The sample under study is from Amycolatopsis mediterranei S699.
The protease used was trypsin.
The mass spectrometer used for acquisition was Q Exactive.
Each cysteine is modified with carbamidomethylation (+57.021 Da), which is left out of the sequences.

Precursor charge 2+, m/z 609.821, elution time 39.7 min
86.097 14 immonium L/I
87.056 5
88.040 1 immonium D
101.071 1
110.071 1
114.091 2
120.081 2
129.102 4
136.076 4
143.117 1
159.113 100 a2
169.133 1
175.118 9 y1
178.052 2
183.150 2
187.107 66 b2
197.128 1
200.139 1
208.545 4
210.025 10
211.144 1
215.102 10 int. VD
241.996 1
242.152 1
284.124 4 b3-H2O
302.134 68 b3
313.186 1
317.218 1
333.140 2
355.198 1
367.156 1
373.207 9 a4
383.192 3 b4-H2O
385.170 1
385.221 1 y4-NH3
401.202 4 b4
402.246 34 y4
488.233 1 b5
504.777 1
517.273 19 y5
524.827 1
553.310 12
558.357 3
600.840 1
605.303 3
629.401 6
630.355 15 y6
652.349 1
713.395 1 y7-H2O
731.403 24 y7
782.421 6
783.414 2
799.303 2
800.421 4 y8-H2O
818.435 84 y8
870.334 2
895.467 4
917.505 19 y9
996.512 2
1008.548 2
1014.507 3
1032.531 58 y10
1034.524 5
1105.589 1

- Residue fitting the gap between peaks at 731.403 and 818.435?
  The separation is 87.032, consistent with serine (S) at residue mass 87.032.

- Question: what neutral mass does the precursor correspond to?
  Mass (neutral) 1217.627 Da, computed as (m/z − 1.00728) × 2.

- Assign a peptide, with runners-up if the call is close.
  * SVDVSTLDGGLR (99%)
Probably co-isolated: NPDHGDYATNLALQVAK (3+), giving 317.218 (y3); 558.357 (y5); 629.401 (y6); 799.303 (b7); 870.334 (b8)